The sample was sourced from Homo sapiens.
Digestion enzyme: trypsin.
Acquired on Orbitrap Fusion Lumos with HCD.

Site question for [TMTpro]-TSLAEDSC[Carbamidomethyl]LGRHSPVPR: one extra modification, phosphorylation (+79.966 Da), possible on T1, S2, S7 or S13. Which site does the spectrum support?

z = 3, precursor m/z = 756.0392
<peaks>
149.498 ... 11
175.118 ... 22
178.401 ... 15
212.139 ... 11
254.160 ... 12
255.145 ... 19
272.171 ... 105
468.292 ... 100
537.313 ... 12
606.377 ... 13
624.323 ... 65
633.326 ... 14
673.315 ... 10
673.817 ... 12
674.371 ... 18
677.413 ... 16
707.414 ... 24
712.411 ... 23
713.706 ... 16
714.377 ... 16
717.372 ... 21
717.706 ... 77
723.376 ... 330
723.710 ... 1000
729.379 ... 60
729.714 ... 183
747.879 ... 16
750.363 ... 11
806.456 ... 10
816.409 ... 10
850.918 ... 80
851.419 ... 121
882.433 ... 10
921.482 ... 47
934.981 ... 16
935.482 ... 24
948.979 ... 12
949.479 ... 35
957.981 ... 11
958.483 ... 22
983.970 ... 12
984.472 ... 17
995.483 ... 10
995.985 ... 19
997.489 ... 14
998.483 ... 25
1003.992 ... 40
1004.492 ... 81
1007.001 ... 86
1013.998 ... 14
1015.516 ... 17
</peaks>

The modification resides on S13; written in full, [TMTpro]-TSLAEDSC[Carbamidomethyl]LGRHS[Phospho]PVPR. On the basis of b11(2+) at 747.879 and b12(2+) at 816.409, the site that fits is S13, not S7. Judged by b4 at 677.413, b11(2+) at 747.879 and b6 at 921.482, the fit is to S13 and not to S2. Agreement with b4 at 677.413, b11(2+) at 747.879 and b6 at 921.482 is found for S13 but not for T1.

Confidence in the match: 0.99
Annotated peaks: 175.118 -> y1 +R; 272.171 -> y2 +P; 468.292 -> y4 +PV; 673.315 -> y11(2+); 606.377 -> b3 +[TMTpro]-TSL; 677.413 -> b4 +A; 806.456 -> b5 +E; 921.482 -> b6 +D; 747.879 -> b11(2+); 816.409 -> b12(2+) +H; 254.160 -> y2-18; 255.145 -> y2-17; 537.313 -> y5-98; 674.371 -> y6-98; 624.323 -> y11-98(2+); 850.918 -> b13-98(2+); 948.979 -> b15-98(2+); 723.376 -> p-98(3+); 750.363 -> p-17(3+); 673.817 -> y11(2+) 13C; 851.419 -> b13-98(2+) 13C